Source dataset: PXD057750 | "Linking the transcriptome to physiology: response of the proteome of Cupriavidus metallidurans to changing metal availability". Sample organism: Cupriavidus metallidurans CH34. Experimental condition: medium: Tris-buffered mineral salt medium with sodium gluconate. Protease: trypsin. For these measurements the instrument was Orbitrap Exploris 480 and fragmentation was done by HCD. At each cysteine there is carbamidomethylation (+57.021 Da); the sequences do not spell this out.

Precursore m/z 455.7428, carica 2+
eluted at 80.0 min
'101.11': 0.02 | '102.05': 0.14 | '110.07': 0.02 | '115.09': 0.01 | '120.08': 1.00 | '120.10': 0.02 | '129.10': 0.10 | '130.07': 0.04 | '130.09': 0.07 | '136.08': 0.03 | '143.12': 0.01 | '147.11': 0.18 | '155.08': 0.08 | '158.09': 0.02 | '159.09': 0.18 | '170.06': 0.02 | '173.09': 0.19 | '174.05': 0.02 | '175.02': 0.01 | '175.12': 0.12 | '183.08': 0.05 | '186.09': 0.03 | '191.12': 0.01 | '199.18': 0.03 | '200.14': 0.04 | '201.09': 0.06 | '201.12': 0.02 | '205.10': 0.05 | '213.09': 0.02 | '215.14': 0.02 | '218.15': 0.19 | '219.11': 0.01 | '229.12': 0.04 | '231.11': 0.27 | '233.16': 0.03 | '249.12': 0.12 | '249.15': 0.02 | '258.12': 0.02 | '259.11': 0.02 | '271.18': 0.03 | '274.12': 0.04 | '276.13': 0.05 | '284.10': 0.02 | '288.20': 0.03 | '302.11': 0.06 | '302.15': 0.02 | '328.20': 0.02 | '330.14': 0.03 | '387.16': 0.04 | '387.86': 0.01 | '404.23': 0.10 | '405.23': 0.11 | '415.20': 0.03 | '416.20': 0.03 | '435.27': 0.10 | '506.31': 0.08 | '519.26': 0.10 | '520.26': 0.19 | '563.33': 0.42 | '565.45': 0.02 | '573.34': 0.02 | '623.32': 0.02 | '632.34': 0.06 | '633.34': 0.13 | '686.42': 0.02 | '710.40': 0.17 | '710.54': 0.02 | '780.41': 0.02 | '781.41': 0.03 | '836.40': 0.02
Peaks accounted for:
* 175.12 = y1 +R
* 288.20 = y2 +L
* 435.27 = y3 +F
* 506.31 = y4 +A
* 563.33 = y5 +G
* 710.40 = y6 +F
* 201.09 = b2 +EA
* 158.09 = y1-NH3
* 271.18 = y2-NH3
* 183.08 = b2-H2O
* 330.14 = b3-H2O
* 387.16 = b4-H2O
* 102.05 = a1
* 173.09 = a2
* 191.12 = internal AF-CO
* 205.10 = internal FG
* 219.11 = internal AF
* 276.13 = internal AFG
* 120.08 = imm(F)
Likeliest peptide: EAFGAFLR
Assignment confidence: near certain, 99%
PTMs: none
Formula: C43H63N11O11
Monoisotopic mass: 909.4709 Da
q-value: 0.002
Protein: Tyrosine/serine phosphatase (Rmet_0561, Q1LQX9)